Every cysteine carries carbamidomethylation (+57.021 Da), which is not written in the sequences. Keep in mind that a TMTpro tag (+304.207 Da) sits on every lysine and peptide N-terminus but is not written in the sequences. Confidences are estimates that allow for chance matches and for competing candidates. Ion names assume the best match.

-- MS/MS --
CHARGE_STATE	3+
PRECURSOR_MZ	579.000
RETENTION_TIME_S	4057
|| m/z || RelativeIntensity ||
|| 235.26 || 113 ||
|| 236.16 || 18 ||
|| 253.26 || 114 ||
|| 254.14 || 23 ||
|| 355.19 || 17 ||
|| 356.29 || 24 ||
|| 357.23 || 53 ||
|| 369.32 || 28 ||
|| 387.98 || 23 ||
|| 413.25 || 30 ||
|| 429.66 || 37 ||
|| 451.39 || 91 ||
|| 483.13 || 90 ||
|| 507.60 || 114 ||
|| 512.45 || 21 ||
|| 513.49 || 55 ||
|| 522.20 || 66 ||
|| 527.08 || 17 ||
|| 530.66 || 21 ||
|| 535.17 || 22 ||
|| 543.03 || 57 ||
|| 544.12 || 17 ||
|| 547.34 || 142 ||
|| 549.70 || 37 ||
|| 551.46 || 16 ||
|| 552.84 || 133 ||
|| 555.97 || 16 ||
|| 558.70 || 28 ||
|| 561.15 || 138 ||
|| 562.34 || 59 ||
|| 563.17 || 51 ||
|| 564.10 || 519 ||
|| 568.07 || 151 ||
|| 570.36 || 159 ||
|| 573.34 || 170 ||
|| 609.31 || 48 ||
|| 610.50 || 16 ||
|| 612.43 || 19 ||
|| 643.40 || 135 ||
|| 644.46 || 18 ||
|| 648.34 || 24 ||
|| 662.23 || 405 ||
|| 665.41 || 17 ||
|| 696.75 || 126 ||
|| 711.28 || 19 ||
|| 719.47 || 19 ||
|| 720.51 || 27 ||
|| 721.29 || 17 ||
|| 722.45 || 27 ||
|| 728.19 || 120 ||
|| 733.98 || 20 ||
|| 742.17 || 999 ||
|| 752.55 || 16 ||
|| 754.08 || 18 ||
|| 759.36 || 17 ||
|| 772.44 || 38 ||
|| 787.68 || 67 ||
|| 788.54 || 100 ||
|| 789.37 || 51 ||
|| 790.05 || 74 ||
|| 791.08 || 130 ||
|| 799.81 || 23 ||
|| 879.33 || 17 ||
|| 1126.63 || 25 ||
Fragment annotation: 253.26 (y2 +PH) | 413.25 (y3 +C) | 609.31 (y5 +PV) | 722.45 (y6 +I) | 369.32 (b1^2 +K) | 507.60 (b3^2 +FE) | 1126.63 (b4 +I) | 564.10 (b4^2) | 662.23 (b6^2 +PV) | 742.17 (b7^2 +C) | 235.26 (y2-H2O) | 573.34 (prec-H2O^3) | 610.50 (y5 iso1)
Assignment: KFEIPVCPH (0.99)
Elemental formula: C68[13C]14H129N15[15N]4O19S | Calculated mass: 1733.9784 Da | Share of listed intensity explained: 49% | Peptide ends: one end was not made by the enzyme | Residues the ladder does not order: F2-E3, P5-V6, P8-H9

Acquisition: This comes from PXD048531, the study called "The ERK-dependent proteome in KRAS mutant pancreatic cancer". The sample was taken from Homo sapiens. Conditions of this sample: material: cultured cells; health: pancreatic ductal adenocarcinoma (KRAS mutant); extract: total peptides (global proteome); multiplexed conditions: SCH772984 1 uM vs vehicle (DMSO), 1 h and 24 h; fraction: 16. Proteolysis: trypsin. Acquisition: CID on Orbitrap Fusion Lumos. Fragments were measured at unit resolution, so match them within 0.5 m/z.